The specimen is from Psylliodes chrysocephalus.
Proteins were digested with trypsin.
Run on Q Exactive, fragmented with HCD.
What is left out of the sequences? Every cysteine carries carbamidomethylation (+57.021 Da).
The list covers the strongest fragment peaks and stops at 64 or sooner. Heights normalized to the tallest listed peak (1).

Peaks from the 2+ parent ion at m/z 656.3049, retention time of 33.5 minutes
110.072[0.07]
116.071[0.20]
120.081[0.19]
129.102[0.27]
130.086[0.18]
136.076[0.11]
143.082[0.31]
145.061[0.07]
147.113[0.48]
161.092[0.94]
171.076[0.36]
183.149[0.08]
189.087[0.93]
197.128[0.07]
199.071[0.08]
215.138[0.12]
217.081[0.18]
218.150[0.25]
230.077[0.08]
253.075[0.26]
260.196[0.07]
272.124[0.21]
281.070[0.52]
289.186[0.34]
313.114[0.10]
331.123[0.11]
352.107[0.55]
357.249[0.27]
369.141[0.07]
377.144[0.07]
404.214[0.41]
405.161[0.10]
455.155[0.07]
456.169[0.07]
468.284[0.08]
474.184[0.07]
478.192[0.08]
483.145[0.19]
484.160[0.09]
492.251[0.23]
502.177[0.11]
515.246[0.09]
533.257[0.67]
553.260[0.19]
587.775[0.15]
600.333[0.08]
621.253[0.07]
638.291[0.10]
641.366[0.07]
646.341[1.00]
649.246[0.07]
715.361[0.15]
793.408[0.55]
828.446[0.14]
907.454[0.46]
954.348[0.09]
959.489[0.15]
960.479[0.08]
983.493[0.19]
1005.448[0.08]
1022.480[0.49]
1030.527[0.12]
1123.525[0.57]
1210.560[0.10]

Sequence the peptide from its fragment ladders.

Precursor m/z 656.3049, charge 2+, neutral mass 1310.595 Da.

y ions: C-terminus first, starting mass water plus a proton (19.018):
y1 147.113: +128.095 = K
y2 218.150: +71.037 = A
y3 289.186: +71.036 = A
y4 404.214: +115.028 = D
y5 533.257: +129.043 = E
y6 646.341: +113.084 = L/I
y7 793.408: +147.067 = F
y8 907.454: +114.046 = N
y9 1022.480: +115.026 = D
y10 1123.525: +101.045 = T
y11 1210.560: +87.035 = S
From the last y ion to the intact peptide (MH+): 101.04 = T

b ions read from the N-terminal end; the starting point is a proton (1.007):
b2 189.087: +188.080 = a gap that fits G + M, or S + T (order open)
b4 405.161: +216.074 = a gap that fits D + T, or E + S (order open)

The spectrum is assigned to TSTDNFLEDAAK, calculated mass 1310.599 Da. The mass differences alone cannot distinguish L from I.

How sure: almost certain
Assignments:
y1	147.113
y2	218.150
y3	289.186
y4	404.214
y5	533.257
y6	646.341
y7	793.408
y8	907.454
y9	1022.480
y10	1123.525
y11	1210.560
b2	189.087
b4	405.161
y1-H2O	129.102
y1-NH3	130.086
y5-H2O	515.246
y9-NH3	1005.448
y10-H2O 2+	553.260
b2-H2O	171.076
b3-H2O	272.124
b5-NH3	502.177
b6-NH3	649.246
a2	161.092
AA internal	143.082
TD-H2O internal	199.071
TD internal	217.081
DN internal	230.077
TDN-H2O internal	313.114
TDN internal	331.123
DNF internal	377.144
TDNF internal	478.192
immonium F	120.081